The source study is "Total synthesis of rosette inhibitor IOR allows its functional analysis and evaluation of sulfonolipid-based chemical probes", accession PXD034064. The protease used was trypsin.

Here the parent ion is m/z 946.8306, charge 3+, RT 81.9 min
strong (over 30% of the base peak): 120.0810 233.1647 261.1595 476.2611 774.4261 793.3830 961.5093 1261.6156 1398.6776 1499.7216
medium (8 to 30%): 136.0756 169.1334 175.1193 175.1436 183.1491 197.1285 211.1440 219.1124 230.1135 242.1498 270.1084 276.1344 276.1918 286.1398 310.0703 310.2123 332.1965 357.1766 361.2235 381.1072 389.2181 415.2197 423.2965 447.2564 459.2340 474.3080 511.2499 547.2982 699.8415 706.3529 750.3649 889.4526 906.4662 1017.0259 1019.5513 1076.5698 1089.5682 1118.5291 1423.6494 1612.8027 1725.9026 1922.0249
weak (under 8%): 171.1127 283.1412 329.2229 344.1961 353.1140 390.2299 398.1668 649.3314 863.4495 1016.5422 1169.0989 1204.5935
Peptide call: LFAGLDATQPVLLTHGDSLDQVAPGFR (almost certain)
Modified residues: none | Chemical formula: C128H200N34O39 | Backbone bonds with an ion: 17 of 26 | Source protein: GMP synthase (glutamine-hydrolyzing) (PTSG_01030, F2TY69) | Measured neutral mass: 2837.470 Da
Fragment assignments: 120.0810: imm F, 169.1334: internal PV-CO, 171.1127: internal GL, 175.1193: y1, 197.1285: internal PV, 219.1124: internal FA, 230.1135: internal TQ, 233.1647: a2, 242.1498: internal AGL, 261.1595: b2, 276.1344: internal FAG, 286.1398: internal GLD, 310.2123: internal PVL, 332.1965: b3, 357.1766: internal LDQ, 361.2235: a4, 389.2181: b4, 423.2965: internal PVLL, 459.2340: y4-NH3, 476.2611: y4, 547.2982: y5, 699.8415: y13²⁺, 750.3649: y14²⁺, 774.4261: y7, 863.4495: y16²⁺, 889.4526: y8, 961.5093: y18²⁺, 1016.5422: y19-H2O²⁺, 1017.0259: y19-NH3²⁺, 1089.5682: y10, 1169.0989: y22²⁺, 1204.5935: y11, 1261.6156: y12, 1398.6776: y13, 1499.7216: y14, 1612.8027: y15, 1725.9026: y16, 1922.0249: y18